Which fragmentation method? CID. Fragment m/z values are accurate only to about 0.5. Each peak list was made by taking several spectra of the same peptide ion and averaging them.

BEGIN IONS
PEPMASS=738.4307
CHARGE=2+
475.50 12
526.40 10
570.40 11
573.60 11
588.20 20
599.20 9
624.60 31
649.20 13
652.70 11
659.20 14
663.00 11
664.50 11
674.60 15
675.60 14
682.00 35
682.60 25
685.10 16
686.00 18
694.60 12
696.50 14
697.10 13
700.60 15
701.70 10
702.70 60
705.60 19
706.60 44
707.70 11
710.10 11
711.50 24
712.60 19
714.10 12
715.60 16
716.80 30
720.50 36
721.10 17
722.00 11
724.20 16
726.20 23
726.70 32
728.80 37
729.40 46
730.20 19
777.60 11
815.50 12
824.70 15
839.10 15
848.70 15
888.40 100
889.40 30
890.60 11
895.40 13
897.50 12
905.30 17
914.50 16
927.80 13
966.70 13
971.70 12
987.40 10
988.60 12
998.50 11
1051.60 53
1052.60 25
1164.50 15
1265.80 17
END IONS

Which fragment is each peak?
ion	m/z
y5	573.60
y6 +M[Oxidation]	720.50
y8 +PA	888.40
y9 +Y	1051.60
y9++	526.40
y10 +L	1164.50
y11 +T	1265.80
y12++ +P	682.00
b5	588.20
b5-H2O	570.40
b9-H2O	998.50
precursor-H2O++	729.40
y8 isotope	889.40
y9 isotope	1052.60

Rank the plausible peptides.
IPTLYPAM[Oxidation]LSLLK - 99%

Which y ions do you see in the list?
y5, y6, y8, y9, y10, y11 and y12.

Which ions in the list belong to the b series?
b5.